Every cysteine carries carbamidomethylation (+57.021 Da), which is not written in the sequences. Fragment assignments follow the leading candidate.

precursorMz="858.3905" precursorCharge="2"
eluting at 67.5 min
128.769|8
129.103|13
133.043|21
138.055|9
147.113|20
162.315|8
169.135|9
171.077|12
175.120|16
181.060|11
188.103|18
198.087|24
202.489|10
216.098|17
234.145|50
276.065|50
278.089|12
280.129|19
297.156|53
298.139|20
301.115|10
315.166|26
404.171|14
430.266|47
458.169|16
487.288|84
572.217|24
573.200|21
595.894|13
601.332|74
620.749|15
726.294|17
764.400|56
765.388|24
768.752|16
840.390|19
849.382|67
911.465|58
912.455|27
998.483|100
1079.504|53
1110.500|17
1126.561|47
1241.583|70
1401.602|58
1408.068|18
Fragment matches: {"487.288": "y5+", "601.332": "y6+", "1241.583": "y11+", "849.382": "precursor-H2O++", "911.465": "y8+", "1401.602": "y12+", "764.400": "y7+", "297.156": "b3-H2O+", "276.065": "CD internal", "234.145": "y2+", "1126.561": "y10+", "430.266": "y4+", "315.166": "b3+", "198.087": "b2-H2O+", "572.217": "b5-H2O+", "133.043": "C(cam) immonium", "573.200": "b5-NH3+", "298.139": "b3-NH3+", "147.113": "y1+", "188.103": "a2+", "216.098": "b2+", "458.169": "b4-NH3+", "129.103": "y1-H2O+"}
Proposed sequence: QSVCDQSFYNGPVSK (secure)
Modifications: only the fixed ones
Chemical formula: C73H110N20O26S
Share of listed intensity explained: 67%
Bond coverage: 11 of 14
Taxon: Mus musculus

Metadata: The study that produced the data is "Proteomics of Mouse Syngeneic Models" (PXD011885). The sample under study is from Mus musculus. Sample conditions: strain: LLCsr; tumor type: lung cancer; extract: membrane-enriched fraction. Protein cleavage by trypsin. Recorded with HCD fragmentation (instrument: Q Exactive).